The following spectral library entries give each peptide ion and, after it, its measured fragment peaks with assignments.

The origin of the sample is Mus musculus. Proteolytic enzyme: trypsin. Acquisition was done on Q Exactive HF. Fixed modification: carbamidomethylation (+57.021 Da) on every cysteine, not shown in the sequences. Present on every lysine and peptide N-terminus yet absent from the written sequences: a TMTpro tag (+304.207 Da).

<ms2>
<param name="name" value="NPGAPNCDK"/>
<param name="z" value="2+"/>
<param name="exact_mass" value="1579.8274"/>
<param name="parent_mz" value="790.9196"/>
<mz>175.119 212.103 226.119 227.319 230.170 232.177 248.194 305.214 323.224 372.134 388.288 391.092 391.262 419.257 451.320 469.240 487.160 516.309 566.347 573.332 581.797 616.374 644.369 676.346 708.310 712.272 720.386 726.378 779.347 780.347 840.420 937.473 1003.452 1004.456 1005.460 1007.463 1008.516 1162.585 1422.705 1423.707</mz>
<i>110 55 54 52 307 95 67 224 66 63 100 58 227 1000 435 70 78 66 123 255 52 214 325 65 61 119 100 125 70 77 59 658 56 77 80 61 62 425 101 128</i>
<ann>"" "int. PN" "int. PGA" "" "" "" "" "tag ion" "" "int. PNC" "" "" "a1" "b1" "y1" "y5²⁺" "int. PNCD" "b2" "y2" "b3" "y8²⁺" "a4" "b4" "" "" "" "" "y3" "" "" "y4" "y5" "" "" "" "" "y6" "y8" "" ""</ann>
</ms2>
Certainty: secure